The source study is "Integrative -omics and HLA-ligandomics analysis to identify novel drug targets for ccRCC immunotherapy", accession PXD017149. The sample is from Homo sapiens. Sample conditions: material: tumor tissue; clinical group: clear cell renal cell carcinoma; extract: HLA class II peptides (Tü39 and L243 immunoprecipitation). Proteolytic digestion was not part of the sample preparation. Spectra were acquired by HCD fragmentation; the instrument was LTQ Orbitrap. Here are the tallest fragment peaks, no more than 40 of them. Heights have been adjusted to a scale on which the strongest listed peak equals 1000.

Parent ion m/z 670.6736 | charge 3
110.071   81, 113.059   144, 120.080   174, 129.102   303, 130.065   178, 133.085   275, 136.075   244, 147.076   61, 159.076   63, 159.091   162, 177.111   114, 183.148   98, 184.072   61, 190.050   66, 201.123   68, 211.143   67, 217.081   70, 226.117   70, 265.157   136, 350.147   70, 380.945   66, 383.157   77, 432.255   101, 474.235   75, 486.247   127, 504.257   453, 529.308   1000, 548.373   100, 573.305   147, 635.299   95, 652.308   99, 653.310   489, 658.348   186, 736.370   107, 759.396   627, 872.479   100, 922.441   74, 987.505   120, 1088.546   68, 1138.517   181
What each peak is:
y4 432.255
y5 529.308
y5^2 265.157
y6 658.348
y7 759.396
y8 872.479
y9 987.505
y10 1088.546
b4 474.235
b5 573.305
b6 736.370
b7 922.441
b9 1138.517
int. SI 201.123
int. TD 217.081
int. YW 350.147
immonium Y 136.075
immonium W 159.091
Best hit: VDKMVYWTDITEPSIGR [firm, 99%]
Mods: none | Molecular formula: C90H140N22O28S | Mass error: +3.1 ppm | Explained intensity: 52% | Bond coverage: 10 of 16 | Source protein: Nidogen-1 (NID1, P14543) | Precursor neutral mass: 2008.999 Da